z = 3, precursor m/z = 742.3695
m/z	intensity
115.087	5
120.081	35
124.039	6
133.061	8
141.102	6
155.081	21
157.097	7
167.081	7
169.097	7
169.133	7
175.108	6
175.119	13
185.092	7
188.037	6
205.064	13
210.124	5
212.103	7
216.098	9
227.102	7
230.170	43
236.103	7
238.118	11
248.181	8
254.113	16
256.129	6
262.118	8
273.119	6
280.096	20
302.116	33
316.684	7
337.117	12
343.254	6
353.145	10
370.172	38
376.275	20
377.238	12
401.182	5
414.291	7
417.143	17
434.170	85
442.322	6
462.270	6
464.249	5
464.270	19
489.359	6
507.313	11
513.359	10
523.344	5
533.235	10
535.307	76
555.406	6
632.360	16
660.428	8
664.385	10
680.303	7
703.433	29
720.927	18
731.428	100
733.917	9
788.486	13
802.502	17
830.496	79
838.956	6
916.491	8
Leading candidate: [+229.1629]-FSAPVVPSSFNFGGPAPGM[+15.9949]N
Match probability: 99%
Modifications: a TMT 6/10/11-plex tag on the N-terminus and oxidation on M19
Formula: C99[13C]4H150N23[15N]O29S
Theoretical neutral mass: 2224.0826 Da
Mass error: +1.8 ppm
Taxon: Equus caballus
Annotated peaks: 120.08 imm F, 133.06 y1, 141.10 internal-AP-CO, 155.08 internal-GP, 157.10 internal-PS-CO, 167.08 internal-PS-H2O, 169.10 internal-AP, 185.09 internal-PS, 205.06 internal-GM[+15.9949], 212.10 internal-GGP, 216.10 y2-CH4SO, 230.17 cleaved tag, 238.12 internal-SAP-H2O, 256.13 internal-SAP, 262.12 internal-FN, 273.12 y3-CH4SO, 280.10 y2, 302.12 internal-PGM[+15.9949], 337.12 y3, 370.17 y4-CH4SO, 377.24 b1, 417.14 y4-NH3, 434.17 y4, 464.27 b2, 507.31 a3, 533.24 internal-PSSFN, 535.31 b3, 632.36 b4, 680.30 internal-PSSFNF, 703.43 a5, 731.43 b5, 802.50 a6, 830.50 b6

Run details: Organism(s): Equus caballus. Proteolytic enzyme: trypsin. Instrument of acquisition: Q Exactive HF.